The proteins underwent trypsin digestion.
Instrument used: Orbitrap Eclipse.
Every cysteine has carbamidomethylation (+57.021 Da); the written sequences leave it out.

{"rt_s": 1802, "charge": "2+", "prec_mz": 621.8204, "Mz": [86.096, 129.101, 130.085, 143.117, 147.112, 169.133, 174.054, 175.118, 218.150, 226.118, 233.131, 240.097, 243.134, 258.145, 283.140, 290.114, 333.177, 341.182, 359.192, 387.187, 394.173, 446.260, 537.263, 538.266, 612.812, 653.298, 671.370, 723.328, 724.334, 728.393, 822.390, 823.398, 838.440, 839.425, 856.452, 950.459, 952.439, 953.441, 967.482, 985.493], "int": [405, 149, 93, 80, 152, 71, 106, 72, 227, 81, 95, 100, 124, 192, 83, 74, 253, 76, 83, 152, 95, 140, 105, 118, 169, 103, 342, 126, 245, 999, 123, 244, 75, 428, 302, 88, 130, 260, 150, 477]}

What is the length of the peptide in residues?
It has 12 residues.

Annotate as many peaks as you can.
147.112 -> y1+ +K; 218.150 -> y2+ +A; 333.177 -> y3+ +D; 446.260 -> y4+ +I; 671.370 -> y6+ +PQ; 728.393 -> y7+ +G; 856.452 -> y8+ +Q; 985.493 -> y9+ +E; 258.145 -> b3+ +SGI; 387.187 -> b4+ +E; 129.101 -> y1-H2O+; 130.085 -> y1-NH3+; 838.440 -> y8-H2O+; 839.425 -> y8-NH3+; 967.482 -> y9-H2O+; 359.192 -> a4+; 612.812 -> precursor-H2O++; 226.118 -> internal PQ; 243.134 -> internal IE; 283.140 -> internal QGP; 86.096 -> imm. L/I

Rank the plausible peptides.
{"SGIEQGPQIDAK": 0.99}

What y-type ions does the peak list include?
y1, y2, y3, y4, y6, y7, y8 and y9.